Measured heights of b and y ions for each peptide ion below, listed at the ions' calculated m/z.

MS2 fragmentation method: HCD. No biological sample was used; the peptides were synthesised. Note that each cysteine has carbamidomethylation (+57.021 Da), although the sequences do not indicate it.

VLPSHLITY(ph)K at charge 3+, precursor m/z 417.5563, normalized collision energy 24
  147.113[2] [y1]
  213.160[11] [b2]
  390.142[3] [y2]
  427.712[17] [y6 2+]
  471.228[9] [y7 2+]
  491.190[7] [y3]
  519.755[100] [y8 2+]
  576.297[7] [y9 2+]
  604.274[9] [y4]
  717.358[8] [y5]
  854.417[3] [y6]
  941.449[3] [y7]

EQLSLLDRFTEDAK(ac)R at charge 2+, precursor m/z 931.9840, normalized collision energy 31
  175.119[36] [y1]
  258.108[21] [b2]
  345.224[2] [y2]
  371.193[4] [b3]
  416.262[100] [y3]
  458.225[4] [b4]
  531.289[19] [y4]
  532.778[99] [y8 2+]
  590.291[3] [y9 2+]
  660.331[3] [y5]
  703.375[4] [y11 2+]
  746.891[4] [y12 2+]
  761.379[8] [y6]
  803.433[5] [y13 2+]
  867.463[33] [y14 2+]
  908.447[18] [y7]
  955.521[4] [b8]
  1064.548[8] [y8]
  1203.637[3] [b10]
  1332.679[18] [b11]
  1447.706[75] [b12]
  1518.743[5] [b13]
  1688.849[11] [b14]

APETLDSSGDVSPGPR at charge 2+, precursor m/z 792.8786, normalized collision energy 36
  169.097[32] [b2]
  175.119[3] [y1]
  272.172[3] [y2]
  298.140[21] [b3]
  329.193[4] [y3]
  399.187[21] [b4]
  426.246[30] [y4]
  512.271[4] [b5]
  513.278[24] [y5]
  612.346[66] [y6]
  627.298[6] [b6]
  727.373[7] [y7]
  757.360[5] [y15 2+]
  784.395[28] [y8]
  871.427[36] [y9]
  958.459[89] [y10]
  973.411[2] [b10]
  1073.486[100] [y11]
  1186.570[43] [y12]
  1287.618[42] [y13]
  1416.660[17] [y14]

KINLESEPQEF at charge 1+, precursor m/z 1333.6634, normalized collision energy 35
  166.086[5] [y1]
  242.186[3] [b2]
  295.129[2] [y2]
  356.229[14] [b3]
  423.187[4] [y3]
  469.313[20] [b4]
  520.240[77] [y4]
  598.356[40] [b5]
  649.283[2] [y5]
  685.388[24] [b6]
  814.430[100] [b7]
  911.483[5] [b8]
  1039.542[8] [b9]
  1168.584[10] [b10]

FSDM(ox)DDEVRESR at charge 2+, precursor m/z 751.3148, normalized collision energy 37
  175.119[42] [y1]
  235.108[12] [b2]
  262.151[74] [y2]
  350.135[13] [b3]
  388.206[85] [y6 2+]
  391.194[15] [y3]
  445.720[100] [y7 2+]
  503.233[16] [y8 2+]
  576.751[12] [y9 2+]